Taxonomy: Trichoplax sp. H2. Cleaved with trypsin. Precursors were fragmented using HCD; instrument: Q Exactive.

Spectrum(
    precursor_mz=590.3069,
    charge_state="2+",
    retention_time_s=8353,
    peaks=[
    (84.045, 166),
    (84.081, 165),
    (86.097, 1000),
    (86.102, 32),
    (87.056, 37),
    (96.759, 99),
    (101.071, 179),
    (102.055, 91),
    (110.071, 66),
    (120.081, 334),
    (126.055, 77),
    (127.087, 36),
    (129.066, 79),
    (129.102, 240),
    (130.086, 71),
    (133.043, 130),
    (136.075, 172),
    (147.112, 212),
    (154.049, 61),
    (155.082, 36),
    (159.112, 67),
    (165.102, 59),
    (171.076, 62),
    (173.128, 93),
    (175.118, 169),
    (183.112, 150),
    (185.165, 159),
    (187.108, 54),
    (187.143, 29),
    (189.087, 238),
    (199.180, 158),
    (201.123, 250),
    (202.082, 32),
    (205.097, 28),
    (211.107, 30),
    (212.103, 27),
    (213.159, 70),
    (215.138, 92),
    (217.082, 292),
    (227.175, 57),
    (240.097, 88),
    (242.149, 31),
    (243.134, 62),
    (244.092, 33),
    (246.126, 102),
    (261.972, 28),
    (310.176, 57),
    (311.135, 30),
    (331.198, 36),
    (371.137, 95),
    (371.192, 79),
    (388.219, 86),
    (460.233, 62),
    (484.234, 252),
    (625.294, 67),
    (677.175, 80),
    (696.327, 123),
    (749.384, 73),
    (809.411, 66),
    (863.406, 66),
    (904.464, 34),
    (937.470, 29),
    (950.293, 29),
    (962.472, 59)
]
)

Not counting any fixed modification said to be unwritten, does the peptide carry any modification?
No, none.

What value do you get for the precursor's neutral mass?
1178.599 Da; that is (m/z − 1.00728) times 2.

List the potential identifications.
LEQLATSFDR - high, 90%

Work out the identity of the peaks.
mz,ion
84.045,imm. E-H2O
86.097,imm. L/I
101.071,imm. Q
102.055,imm. E
120.081,imm. F
175.118,y1
215.138,a2
243.134,b2
371.192,b3
460.233,y8-H2O^2
625.294,y5
696.327,y6
809.411,y7
937.470,y8

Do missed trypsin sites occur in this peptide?
It has none.

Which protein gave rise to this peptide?
Calponin-homology (CH) domain-containing protein (TRIADDRAFT_61380, B3SAU1, Trichoplax adhaerens), residues 394 to 403.